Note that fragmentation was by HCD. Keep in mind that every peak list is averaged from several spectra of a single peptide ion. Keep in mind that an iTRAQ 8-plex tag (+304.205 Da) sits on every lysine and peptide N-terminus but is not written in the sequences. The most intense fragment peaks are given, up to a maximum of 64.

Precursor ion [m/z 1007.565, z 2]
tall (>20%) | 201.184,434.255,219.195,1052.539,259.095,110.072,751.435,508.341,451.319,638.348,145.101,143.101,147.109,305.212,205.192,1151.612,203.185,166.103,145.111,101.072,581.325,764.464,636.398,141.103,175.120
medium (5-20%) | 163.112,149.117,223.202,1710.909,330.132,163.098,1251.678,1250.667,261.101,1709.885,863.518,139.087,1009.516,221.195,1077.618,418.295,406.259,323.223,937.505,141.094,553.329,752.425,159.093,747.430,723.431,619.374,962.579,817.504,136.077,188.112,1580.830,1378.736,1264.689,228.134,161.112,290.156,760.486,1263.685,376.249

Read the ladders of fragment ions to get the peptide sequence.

At charge 2+, a precursor m/z of 1007.565 gives a neutral mass of 2013.115 Da.

y ions, from the C-terminus, starting at water plus a proton (19.018):
y1 451.319: +432.301 = K(+304.21)
y2 508.341: +57.022 = G
y3 636.398: +128.057 = Q
y4 764.464: +128.066 = Q
y5 863.518: +99.054 = V
y6 962.579: +99.061 = V
y7 1077.618: +115.039 = D
y8 1263.685: +186.067 = W
From the last y ion up to MH+: 750.44 = an unread stretch

We read the b series from the N-terminus, starting from a proton (1.007):
b1 434.255: +433.248 = E with the terminal +304.21
b2 581.325: +147.070 = F
b3 638.348: +57.023 = G
b4 751.435: +113.087 = L/I
b5 937.505: +186.070 = W
b6 1052.539: +115.034 = D
b7 1151.612: +99.073 = V
b8 1250.667: +99.055 = V
b9 1378.736: +128.069 = Q
Taking water and the last b ion from MH+ leaves 617.38 = an unread stretch

Peptide match EFGLWDVVQQGK; calc. mass 2013.114 Da. Note that the steps do not separate L from I.

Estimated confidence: secure, 99%
Fragment matches: {"101.072": "imm Q", "159.093": "imm W", "305.212": "intact tag", "406.259": "a_1", "434.255": "b_1", "451.319": "y_1", "508.341": "y_2", "553.329": "a_2", "581.325": "b_2", "619.374": "y_3-NH3", "636.398": "y_3", "638.348": "b_3", "723.431": "a_4", "747.430": "y_4-NH3", "751.435": "b_4", "752.425": "b_4 isotope", "764.464": "y_4", "863.518": "y_5", "937.505": "b_5", "962.579": "y_6", "1052.539": "b_6", "1077.618": "y_7", "1151.612": "b_7", "1250.667": "b_8", "1251.678": "b_8 isotope", "1263.685": "y_8", "1378.736": "b_9"}